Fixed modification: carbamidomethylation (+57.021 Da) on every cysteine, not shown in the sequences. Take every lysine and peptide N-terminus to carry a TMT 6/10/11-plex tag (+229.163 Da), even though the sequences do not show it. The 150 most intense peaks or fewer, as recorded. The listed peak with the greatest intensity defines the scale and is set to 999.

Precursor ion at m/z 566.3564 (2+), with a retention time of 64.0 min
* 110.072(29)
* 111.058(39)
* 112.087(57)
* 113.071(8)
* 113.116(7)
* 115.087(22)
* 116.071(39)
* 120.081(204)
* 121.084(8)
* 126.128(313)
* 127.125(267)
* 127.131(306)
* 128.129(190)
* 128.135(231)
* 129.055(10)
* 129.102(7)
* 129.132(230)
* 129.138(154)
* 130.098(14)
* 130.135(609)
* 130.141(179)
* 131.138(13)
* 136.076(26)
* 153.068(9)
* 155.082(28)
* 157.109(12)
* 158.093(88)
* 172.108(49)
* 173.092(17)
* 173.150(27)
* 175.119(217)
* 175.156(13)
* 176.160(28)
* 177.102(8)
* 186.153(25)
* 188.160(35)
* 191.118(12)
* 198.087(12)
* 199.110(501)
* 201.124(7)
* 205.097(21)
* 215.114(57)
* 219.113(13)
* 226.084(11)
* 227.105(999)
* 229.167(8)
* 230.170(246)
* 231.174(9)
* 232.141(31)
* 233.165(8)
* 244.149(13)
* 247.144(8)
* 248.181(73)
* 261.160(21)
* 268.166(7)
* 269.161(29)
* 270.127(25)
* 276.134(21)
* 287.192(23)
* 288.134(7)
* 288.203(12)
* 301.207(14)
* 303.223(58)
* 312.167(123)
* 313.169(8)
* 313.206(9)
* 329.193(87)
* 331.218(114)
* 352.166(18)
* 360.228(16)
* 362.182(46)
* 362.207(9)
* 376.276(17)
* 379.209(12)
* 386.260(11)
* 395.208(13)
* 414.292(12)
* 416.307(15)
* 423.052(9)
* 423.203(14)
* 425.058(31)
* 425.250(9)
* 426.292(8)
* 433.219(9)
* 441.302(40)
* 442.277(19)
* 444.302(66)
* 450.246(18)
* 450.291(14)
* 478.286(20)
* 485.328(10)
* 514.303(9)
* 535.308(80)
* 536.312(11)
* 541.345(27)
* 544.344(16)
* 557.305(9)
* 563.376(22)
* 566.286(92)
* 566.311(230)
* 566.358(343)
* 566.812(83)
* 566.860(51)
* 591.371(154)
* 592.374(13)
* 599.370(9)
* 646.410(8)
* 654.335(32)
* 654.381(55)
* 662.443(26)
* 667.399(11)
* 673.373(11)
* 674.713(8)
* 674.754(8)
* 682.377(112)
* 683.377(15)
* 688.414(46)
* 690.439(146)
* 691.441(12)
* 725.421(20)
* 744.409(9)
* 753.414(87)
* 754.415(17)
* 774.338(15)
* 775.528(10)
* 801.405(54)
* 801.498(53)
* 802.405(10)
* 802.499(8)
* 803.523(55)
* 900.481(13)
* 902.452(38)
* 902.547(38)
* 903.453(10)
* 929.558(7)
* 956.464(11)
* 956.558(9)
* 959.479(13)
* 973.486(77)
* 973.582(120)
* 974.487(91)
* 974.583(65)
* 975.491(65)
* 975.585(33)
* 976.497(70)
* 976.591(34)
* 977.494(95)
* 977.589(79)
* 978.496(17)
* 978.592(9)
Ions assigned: [(112.087, "R-NH3 immonium"), (120.081, "F immonium"), (121.084, "F immonium 13C"), (126.128, "tag reporter"), (127.125, "tag reporter"), (127.131, "tag reporter"), (128.129, "tag reporter"), (128.135, "tag reporter"), (129.132, "tag reporter"), (129.138, "tag reporter"), (130.135, "tag reporter"), (130.141, "tag reporter"), (131.138, "tag reporter"), (157.109, "y1-H2O"), (158.093, "y1-NH3"), (175.119, "y1"), (215.114, "y2-NH3"), (230.170, "tag ion"), (231.174, "tag ion 13C"), (232.141, "y2"), (268.166, "internal IPG"), (303.223, "a1"), (312.167, "y3-NH3"), (313.169, "y3-NH3 13C"), (329.193, "y3"), (331.218, "b1"), (360.228, "internal LFV"), (416.307, "a2"), (425.250, "y4-NH3"), (426.292, "b2-H2O"), (442.277, "y4"), (444.302, "b2"), (541.345, "y5"), (563.376, "a3"), (566.358, "precursor++"), (566.860, "precursor++ 13C"), (591.371, "b3"), (592.374, "b3 13C"), (662.443, "a4"), (688.414, "y6"), (690.439, "b4"), (691.441, "b4 13C"), (775.528, "a5"), (801.498, "y7"), (802.499, "y7 13C"), (803.523, "b5")]
Shortlist:
- TLFVIPGR (prob. 0.99)
Mods: only the fixed ones; Chemical formula: C51[13C]4H91N12[15N]O12; Matched intensity: 52%; Protein: thioredoxin-dependent peroxiredoxin (Synpcc7942_1942, Q31LU7); Taxon: Synechococcus elongatus; Stretches of unproven order: none
Probably mixed in: TFGFAFGR, 2+, precursor 566.31. Ions: y3 379.209, y4 450.246, b2 478.286, b3 535.308, y6 654.335, b4 682.377, b5 753.414, y7 801.405, b6 900.481

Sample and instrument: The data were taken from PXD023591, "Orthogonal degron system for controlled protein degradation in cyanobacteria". Sample source (organism): Synechococcus elongatus PCC 7942 = FACHB-805. Sample details: strain: PCC 7942; method: TMT labelling, nanoLC-MS/MS Q Exactive HF-X, HCD DDA; mixed conditions: uninduced, 2 h induced, 4 h induced degron system (3 replicates each). The proteins were cleaved with trypsin.